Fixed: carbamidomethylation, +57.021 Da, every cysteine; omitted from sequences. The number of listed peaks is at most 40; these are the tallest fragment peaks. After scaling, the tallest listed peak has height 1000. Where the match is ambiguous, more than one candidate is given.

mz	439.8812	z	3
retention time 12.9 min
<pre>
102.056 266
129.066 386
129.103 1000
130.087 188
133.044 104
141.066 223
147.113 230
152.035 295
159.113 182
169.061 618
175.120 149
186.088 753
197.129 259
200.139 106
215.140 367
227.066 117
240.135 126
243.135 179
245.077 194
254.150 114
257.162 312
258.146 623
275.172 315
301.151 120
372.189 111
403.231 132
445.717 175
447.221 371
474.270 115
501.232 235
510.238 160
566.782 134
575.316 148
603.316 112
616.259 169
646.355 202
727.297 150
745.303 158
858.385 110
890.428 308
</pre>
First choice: GQLEDEAKGDQK
How sure: secure
Monoisotopic mass: 1316.6208 Da
Matched intensity: 72%
Source protein: Ribosomal protein YmL11, mitochondrial (FUG_LOCUS55406, A0A2H3FNG9)
Organism: Gibberella zeae
Precursor neutral mass: 1316.622 Da
Peak annotations:
<pre>
102.056 266 = imm E
129.066 386 = ?
129.103 1000 = y1-H2O
130.087 188 = y1-NH3
133.044 104 = ?
141.066 223 = ?
147.113 230 = y1
152.035 295 = ?
159.113 182 = ?
169.061 618 = b2-NH3
175.120 149 = ?
186.088 753 = b2
197.129 259 = ?
200.139 106 = internal AK
215.140 367 = internal LE-CO
227.066 117 = internal ED-H2O
240.135 126 = ?
243.135 179 = internal LE
245.077 194 = internal ED
254.150 114 = ?
257.162 312 = y2-H2O
258.146 623 = y2-NH3
275.172 315 = y2
301.151 120 = internal KGD
372.189 111 = y3-H2O
403.231 132 = ?
445.717 175 = y8^2
447.221 371 = y4
474.270 115 = ?
501.232 235 = y9-H2O^2
510.238 160 = y9^2
566.782 134 = y10^2
575.316 148 = y5
603.316 112 = ?
616.259 169 = ?
646.355 202 = y6
727.297 150 = ?
745.303 158 = ?
858.385 110 = ?
890.428 308 = y8
</pre>

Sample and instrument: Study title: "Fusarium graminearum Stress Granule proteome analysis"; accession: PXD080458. Organism(s): Fusarium graminearum. Conditions of this sample: extract: stress granule-enriched fraction. Protein digestion was performed with trypsin. Spectra from Q Exactive.